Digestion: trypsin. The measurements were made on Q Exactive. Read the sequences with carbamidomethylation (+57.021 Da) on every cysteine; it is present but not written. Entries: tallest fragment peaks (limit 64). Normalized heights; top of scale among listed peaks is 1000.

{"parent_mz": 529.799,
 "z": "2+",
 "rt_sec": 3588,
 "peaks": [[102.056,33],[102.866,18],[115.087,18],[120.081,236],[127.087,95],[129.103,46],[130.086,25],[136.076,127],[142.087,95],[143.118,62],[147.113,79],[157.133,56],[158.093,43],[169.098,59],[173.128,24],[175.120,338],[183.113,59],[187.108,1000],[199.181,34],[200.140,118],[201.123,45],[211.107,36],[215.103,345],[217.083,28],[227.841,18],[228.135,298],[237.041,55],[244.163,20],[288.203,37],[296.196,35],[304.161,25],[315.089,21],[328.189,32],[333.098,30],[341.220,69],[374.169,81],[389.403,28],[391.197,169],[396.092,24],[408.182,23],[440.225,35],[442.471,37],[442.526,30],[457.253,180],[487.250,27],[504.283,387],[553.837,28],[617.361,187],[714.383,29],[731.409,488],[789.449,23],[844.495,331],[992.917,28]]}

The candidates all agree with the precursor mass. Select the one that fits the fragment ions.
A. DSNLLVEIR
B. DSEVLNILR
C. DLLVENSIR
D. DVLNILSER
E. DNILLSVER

The answer is D.

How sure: confident, 99%
Interpreted peaks: 102.056 imm(E), 158.093 y_1-NH3, 173.128 internal LS-CO, 175.120 y_1, 183.113 internal LS-H2O, 187.108 a_2, 200.140 internal LN-CO, 201.123 internal LS, 215.103 b_2, 217.083 internal SE, 228.135 internal LN, 304.161 y_2, 328.189 b_3, 341.220 internal LNI, 374.169 y_3-NH3, 391.197 y_3, 487.250 y_4-NH3, 504.283 y_4, 617.361 y_5, 714.383 y_6-NH3, 731.409 y_6, 844.495 y_7